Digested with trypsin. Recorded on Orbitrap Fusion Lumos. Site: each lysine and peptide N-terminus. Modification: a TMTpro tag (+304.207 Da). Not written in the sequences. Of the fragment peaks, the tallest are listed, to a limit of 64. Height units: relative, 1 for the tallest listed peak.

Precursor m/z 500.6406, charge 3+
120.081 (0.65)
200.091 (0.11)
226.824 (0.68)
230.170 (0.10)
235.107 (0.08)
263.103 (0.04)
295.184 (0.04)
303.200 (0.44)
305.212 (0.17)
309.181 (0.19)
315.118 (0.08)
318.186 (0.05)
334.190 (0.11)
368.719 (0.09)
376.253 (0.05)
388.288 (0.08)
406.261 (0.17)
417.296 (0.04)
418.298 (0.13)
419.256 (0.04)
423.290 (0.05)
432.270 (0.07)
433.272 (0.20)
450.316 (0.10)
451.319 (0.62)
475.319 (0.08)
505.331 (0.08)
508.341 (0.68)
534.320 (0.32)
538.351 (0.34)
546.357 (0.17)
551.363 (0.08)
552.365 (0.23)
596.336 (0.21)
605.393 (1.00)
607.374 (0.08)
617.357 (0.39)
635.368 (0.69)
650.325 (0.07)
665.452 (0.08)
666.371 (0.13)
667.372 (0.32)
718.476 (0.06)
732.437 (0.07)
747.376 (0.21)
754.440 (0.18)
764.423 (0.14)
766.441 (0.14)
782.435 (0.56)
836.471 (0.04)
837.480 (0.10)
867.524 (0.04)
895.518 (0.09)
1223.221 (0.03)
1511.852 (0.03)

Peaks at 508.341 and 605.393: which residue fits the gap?
A gap of 97.052 fits proline (P), residue mass 97.053.

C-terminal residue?
It is lysine (K).

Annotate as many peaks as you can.
y1 +K (451.319), y2 +G (508.341), y3 +P (605.393), y3^2+ (303.200), y4 +I (718.476), y5^2+ +F (433.272), b1 +T (406.261), b2 +Q (534.320), b3 +T (635.368), b4 +F (782.435), b5 +I (895.518), b3-H2O (617.357), b4-H2O (764.423), a3 (607.374), a4 (754.440), a5 (867.524), Imm-F (120.081), cleaved tag (305.212)

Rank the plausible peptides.
TQTFIPGK
Posterior probability: 99%
Other possibilities: none in contention